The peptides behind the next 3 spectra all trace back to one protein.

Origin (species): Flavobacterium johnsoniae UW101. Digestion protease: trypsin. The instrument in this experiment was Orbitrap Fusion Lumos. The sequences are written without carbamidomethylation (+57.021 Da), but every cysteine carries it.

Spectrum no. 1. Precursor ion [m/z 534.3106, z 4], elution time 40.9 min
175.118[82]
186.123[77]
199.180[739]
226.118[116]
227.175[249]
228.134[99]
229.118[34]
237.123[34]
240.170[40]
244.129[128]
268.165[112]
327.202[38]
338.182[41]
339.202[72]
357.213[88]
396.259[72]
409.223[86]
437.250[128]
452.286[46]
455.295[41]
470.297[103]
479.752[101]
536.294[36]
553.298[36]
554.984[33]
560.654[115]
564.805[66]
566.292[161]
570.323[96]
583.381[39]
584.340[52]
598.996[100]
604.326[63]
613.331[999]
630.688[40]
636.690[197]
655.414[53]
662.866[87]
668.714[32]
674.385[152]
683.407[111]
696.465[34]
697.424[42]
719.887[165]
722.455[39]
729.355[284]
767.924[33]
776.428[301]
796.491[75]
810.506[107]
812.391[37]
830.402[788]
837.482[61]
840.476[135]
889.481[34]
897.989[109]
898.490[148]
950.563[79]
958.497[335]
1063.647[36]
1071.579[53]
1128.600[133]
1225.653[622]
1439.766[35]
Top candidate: ILLDKINVPGIKTYEVYR (confidence 99%)
Explained peaks: 175.12 [y1] | 199.18 [a2] | 227.18 [b2] | 228.13 [IN internal] | 229.12 [LD internal] | 244.13 [DK internal] | 268.17 [PGI internal] | 327.20 [INV internal] | 338.18 [y2] | 357.21 [LDK internal] | 396.26 [PGIK internal] | 409.22 [y10^3+] | 437.25 [y3] | 455.30 [KINV internal] | 470.30 [LLDK internal] | 479.75 [y7^2+] | 536.29 [y8^2+] | 560.65 [y14^3+] | 564.81 [y9^2+] | 566.29 [y4] | 583.38 [b5] | 599.00 [y15^3+] | 604.33 [y10-H2O^2+] | 613.33 [y10^2+] | 636.69 [y16^3+] | 662.87 [y11^2+] | 674.39 [y17^3+] | 696.47 [b6] | 719.89 [y12^2+] | 729.36 [y5] | 776.43 [y13^2+] | 810.51 [b7] | 812.39 [y6-H2O] | 830.40 [y6] | 840.48 [y14^2+] | 889.48 [y15-NH3^2+] | 897.99 [y15^2+] | 898.49 [y15^2+ isotope] | 958.50 [y7] | 1063.65 [b10] | 1071.58 [y8] | 1128.60 [y9] | 1225.65 [y10]

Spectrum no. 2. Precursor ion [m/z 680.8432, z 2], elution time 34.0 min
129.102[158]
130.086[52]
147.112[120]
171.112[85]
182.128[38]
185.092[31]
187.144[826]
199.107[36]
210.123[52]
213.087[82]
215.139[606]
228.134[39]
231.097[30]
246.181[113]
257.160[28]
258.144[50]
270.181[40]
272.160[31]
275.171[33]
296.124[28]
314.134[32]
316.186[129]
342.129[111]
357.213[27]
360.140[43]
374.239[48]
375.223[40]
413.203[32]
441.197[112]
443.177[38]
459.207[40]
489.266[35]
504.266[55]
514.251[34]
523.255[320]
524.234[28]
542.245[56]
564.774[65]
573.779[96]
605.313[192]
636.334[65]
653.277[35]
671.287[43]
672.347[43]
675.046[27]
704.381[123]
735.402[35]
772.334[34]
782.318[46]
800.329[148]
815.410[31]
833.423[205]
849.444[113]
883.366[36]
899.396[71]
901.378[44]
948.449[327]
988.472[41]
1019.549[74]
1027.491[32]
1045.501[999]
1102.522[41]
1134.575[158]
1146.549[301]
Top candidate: TLTPDEVTEEVK (confidence 99%)
Explained peaks: 129.10 [y1-H2O] | 130.09 [y1-NH3] | 147.11 [y1] | 171.11 [TP-CO internal] | 185.09 [PD-CO internal] | 187.14 [a2] | 199.11 [TP internal] | 213.09 [PD internal] | 215.14 [b2] | 231.10 [TE internal] | 246.18 [y2] | 296.12 [TPD-H2O internal] | 314.13 [TPD internal] | 316.19 [b3] | 342.13 [PDE internal] | 357.21 [y3-H2O] | 360.14 [TEE internal] | 375.22 [y3] | 441.20 [PDEV internal] | 443.18 [TPDE internal] | 459.21 [EVTE internal] | 504.27 [y4] | 514.25 [y9-H2O^2+] | 523.26 [y9^2+] | 542.25 [PDEVT internal] | 564.77 [y10-H2O^2+] | 573.78 [y10^2+] | 605.31 [y5] | 671.29 [PDEVTE internal] | 704.38 [y6] | 815.41 [y7-H2O] | 833.42 [y7] | 948.45 [y8] | 1027.49 [y9-H2O] | 1045.50 [y9] | 1146.55 [y10]

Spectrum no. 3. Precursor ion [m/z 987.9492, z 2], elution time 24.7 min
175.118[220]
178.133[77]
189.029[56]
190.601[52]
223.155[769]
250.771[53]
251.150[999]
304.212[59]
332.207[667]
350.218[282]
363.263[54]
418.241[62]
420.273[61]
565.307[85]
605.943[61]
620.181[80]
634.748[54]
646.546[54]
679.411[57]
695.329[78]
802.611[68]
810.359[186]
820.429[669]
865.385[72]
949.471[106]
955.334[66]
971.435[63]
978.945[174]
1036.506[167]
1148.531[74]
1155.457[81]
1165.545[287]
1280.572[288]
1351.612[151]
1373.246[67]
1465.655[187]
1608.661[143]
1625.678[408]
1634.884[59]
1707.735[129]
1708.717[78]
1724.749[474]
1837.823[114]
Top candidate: HLVCNADESEPGTFKDR (confidence 99%)
Explained peaks: 175.12 [y1] | 223.16 [a2] | 251.15 [b2] | 332.21 [b3-H2O] | 350.22 [b3] | 418.24 [y3] | 565.31 [y4] | 695.33 [b6] | 810.36 [b7] | 820.43 [y7] | 949.47 [y8] | 978.95 [precursor-H2O^2+] | 1036.51 [y9] | 1165.55 [y10] | 1280.57 [y11] | 1351.61 [y12] | 1465.66 [y13] | 1608.66 [y14-NH3] | 1625.68 [y14] | 1707.74 [y15-NH3] | 1724.75 [y15] | 1837.82 [y16]

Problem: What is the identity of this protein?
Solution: NADH-quinone oxidoreductase subunit F (nuoF, A5FKK2).

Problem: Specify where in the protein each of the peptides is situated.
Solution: ILLDKINVPGIKTYEVYR (5-22), TLTPDEVTEEVK (36-47), HLVCNADESEPGTFKDR (77-93).

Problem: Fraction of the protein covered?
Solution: 47/456 residues (10%).